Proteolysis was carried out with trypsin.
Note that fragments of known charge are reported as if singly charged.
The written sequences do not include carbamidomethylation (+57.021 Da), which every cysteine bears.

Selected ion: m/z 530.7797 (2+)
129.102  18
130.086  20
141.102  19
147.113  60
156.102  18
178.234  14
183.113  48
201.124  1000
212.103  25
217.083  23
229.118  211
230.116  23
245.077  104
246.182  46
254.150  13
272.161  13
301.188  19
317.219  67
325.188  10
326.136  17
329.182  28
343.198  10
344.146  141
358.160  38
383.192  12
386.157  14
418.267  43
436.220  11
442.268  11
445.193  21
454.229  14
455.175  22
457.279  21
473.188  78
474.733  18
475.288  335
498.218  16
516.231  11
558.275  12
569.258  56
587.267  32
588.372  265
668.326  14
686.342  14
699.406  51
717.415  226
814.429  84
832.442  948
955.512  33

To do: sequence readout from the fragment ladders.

In neutral form, the 2+ precursor at m/z 530.7797 has a mass of 1059.545 Da.

y series, C-terminal residue first, counted from water plus a proton (19.018):
y1 147.113: +128.095 = K
y2 246.182: +99.069 = V
y3 317.219: +71.037 = A
y4 418.267: +101.048 = T
y5 475.288: +57.021 = G
y6 588.372: +113.084 = L/I
y7 717.415: +129.043 = E
y8 832.442: +115.027 = D
What remains between the final y ion and the whole peptide (MH+)? 228.11 = a gap (could be D + L/I, or E + V, or M + P, in either order)

b series read N-terminus first; origin at a proton (1.007):
b2 229.118: +228.111 = a gap (could be D + L/I, or E + V, or M + P, in either order)
b3 344.146: +115.028 = D
b4 473.188: +129.042 = E

So far the sequence reads [gap 228.111]DELGTAVK, with masses in place of the unread parts. Read L as L or I.

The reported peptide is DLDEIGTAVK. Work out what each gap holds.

- DL: calculated 228.111, observed 228.111
Total: 1059.545 Da calculated, 1059.545 Da from the precursor.

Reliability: firm
Peaks accounted for: 147.11 (y1) | 246.18 (y2) | 317.22 (y3) | 418.27 (y4) | 475.29 (y5) | 588.37 (y6) | 717.42 (y7) | 832.44 (y8) | 229.12 (b2) | 344.15 (b3) | 473.19 (b4) | 129.10 (y1-H2O) | 130.09 (y1-NH3) | 457.28 (y5-H2O) | 699.41 (y7-H2O) | 814.43 (y8-H2O) | 326.14 (b3-H2O) | 455.18 (b4-H2O) | 201.12 (a2) | 445.19 (a4) | 212.10 (internal GTA-H2O) | 217.08 (internal DE-CO) | 230.12 (internal GTA) | 245.08 (internal DE) | 254.15 (internal IGT-H2O) | 272.16 (internal IGT) | 329.18 (internal GTAV) | 343.20 (internal IGTA) | 358.16 (internal LDE)